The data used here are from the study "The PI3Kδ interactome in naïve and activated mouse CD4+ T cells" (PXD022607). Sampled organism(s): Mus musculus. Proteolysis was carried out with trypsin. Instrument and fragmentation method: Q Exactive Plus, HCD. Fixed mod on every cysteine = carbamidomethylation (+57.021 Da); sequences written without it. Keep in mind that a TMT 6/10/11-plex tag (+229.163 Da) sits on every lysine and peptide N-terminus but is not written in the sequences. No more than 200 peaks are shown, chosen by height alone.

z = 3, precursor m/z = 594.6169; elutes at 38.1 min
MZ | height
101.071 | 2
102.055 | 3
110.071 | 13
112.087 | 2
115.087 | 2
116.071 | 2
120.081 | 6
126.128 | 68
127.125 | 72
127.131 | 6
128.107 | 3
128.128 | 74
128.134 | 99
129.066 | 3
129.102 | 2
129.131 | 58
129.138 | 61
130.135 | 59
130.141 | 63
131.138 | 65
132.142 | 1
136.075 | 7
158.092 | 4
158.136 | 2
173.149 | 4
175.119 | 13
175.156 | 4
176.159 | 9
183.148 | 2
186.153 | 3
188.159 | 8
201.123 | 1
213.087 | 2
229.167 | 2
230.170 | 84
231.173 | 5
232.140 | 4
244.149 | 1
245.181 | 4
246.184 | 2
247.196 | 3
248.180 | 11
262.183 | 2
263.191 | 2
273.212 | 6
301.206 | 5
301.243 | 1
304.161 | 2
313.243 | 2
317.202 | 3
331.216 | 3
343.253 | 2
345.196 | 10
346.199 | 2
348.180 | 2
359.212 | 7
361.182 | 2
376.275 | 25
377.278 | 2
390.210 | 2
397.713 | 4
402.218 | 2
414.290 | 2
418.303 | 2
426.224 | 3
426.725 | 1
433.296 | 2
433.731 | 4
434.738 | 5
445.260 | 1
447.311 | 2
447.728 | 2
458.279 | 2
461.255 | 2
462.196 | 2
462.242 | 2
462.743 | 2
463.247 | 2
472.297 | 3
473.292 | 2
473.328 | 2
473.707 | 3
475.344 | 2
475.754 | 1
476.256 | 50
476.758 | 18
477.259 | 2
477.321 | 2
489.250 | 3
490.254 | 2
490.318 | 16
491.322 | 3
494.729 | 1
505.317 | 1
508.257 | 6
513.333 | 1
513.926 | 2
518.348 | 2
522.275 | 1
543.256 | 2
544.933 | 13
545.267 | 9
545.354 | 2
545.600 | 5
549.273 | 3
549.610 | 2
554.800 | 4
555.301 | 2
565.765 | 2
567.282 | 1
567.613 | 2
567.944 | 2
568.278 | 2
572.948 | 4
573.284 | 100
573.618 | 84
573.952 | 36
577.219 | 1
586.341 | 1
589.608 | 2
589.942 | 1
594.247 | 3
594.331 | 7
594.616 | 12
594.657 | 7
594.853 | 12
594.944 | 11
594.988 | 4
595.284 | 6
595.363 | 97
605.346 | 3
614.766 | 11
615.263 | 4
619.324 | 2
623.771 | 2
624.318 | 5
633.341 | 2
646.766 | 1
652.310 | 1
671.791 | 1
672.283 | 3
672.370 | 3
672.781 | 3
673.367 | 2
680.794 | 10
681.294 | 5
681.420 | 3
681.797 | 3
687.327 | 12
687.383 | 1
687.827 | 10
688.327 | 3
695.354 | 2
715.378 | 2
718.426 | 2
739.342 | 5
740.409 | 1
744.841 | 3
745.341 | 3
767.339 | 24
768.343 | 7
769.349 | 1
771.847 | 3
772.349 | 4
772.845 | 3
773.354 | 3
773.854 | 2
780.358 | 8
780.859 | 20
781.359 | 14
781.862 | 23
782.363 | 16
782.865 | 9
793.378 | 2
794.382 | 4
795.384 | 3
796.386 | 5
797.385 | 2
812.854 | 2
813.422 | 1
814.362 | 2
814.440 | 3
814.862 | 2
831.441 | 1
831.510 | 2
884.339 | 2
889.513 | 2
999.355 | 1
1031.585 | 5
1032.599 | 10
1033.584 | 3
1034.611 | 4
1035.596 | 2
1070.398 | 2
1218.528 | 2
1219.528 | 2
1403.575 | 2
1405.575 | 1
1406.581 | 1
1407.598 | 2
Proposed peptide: unidentified